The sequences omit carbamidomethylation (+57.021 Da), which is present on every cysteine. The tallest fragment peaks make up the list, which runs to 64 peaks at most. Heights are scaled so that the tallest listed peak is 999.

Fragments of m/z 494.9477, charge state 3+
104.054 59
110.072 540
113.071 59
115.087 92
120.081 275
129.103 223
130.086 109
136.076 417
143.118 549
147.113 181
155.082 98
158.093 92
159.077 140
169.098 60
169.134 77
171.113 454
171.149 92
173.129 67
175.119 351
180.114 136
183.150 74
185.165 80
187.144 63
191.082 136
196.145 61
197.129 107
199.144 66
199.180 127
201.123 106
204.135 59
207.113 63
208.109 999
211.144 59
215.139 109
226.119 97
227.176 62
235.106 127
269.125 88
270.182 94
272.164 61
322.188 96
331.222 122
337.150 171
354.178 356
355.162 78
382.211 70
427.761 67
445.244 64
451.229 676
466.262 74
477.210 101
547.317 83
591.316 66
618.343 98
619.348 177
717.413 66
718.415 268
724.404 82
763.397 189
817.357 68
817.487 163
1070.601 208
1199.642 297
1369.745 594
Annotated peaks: y1 (175.119), y2 (331.222), y7^2 (427.761), y9 (1070.601), y10 (1199.642), y12 (1369.745), b2 (171.113), y1-NH3 (158.093), y10-H2O^2 (591.316), a2 (143.118)
Match: IGIESELPVVDRR
Match confidence: 99%
Chemical formula: C64H111N19O21
Calculated monoisotopic mass: 1481.8202 Da
Backbone bonds with an ion: 7 of 12
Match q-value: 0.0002
Protein match: Glutamate--cysteine ligase (SRIMR7_06365, A0ABY3YVT5)
Position in protein: 3-15

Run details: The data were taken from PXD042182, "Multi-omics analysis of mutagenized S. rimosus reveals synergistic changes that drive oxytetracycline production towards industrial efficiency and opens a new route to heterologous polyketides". Organism of origin: Streptomyces rimosus subsp. rimosus. Protein cleavage by trypsin. Data were collected on Q Exactive HF. Peaks come from MaxQuant's processed lists, in which most multiply charged fragments are given as 1+.